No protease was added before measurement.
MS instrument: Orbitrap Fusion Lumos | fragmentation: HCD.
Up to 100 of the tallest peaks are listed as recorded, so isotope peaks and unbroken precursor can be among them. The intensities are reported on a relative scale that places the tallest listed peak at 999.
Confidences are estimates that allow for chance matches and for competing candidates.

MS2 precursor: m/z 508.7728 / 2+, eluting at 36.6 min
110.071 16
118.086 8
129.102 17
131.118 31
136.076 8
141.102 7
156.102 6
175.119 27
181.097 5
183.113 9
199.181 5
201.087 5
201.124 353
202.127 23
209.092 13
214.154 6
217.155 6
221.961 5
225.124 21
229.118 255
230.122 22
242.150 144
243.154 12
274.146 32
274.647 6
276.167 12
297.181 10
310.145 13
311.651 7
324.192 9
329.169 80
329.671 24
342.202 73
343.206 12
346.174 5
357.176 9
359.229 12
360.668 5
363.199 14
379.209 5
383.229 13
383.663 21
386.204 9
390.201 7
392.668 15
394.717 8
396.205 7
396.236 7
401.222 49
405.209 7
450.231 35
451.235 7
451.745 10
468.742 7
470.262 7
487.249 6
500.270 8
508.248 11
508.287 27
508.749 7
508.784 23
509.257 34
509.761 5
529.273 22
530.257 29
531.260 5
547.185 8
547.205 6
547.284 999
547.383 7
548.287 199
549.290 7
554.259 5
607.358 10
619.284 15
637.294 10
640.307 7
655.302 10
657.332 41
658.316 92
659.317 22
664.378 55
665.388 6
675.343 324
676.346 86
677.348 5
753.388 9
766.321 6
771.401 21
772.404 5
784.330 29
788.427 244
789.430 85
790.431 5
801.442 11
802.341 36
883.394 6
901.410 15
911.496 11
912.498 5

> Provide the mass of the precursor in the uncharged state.
1015.531 Da; that is (m/z − 1.00728) times 2.

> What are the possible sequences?
DIIQPSSTR (confident, 99%)

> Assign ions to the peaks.
175.12 y1
276.17 y2
363.20 y3
450.23 y4
547.28 y5
274.15 y5++
675.34 y6
788.43 y7
394.72 y7++
229.12 b2
342.20 b3
470.26 b4
346.17 y3-NH3
529.27 y5-H2O
530.26 y5-NH3
657.33 y6-H2O
658.32 y6-NH3
329.17 y6-H2O++
771.40 y7-NH3
386.20 y7-NH3++
324.19 b3-H2O
201.12 a2
214.15 int. IQ-CO
242.15 int. IQ
202.13 a2 13C
230.12 b2 13C
243.15 int. IQ 13C
274.65 y5++ 13C
329.67 y6-H2O++ 13C
343.21 b3 13C
451.24 y4 13C
531.26 y5-NH3 13C
548.29 y5 13C
549.29 y5 13C2
659.32 y6-NH3 13C
676.35 y6 13C
677.35 y6 13C2
772.40 y7-NH3 13C
789.43 y7 13C
790.43 y7 13C2
Likely interfering peptide: ETSHVTM[+15.9949]VV, 2+, precursor 509.75. Ions: y1 118.09, y2 217.16, b5 554.26, b6 655.30, b7 802.34, b8 901.41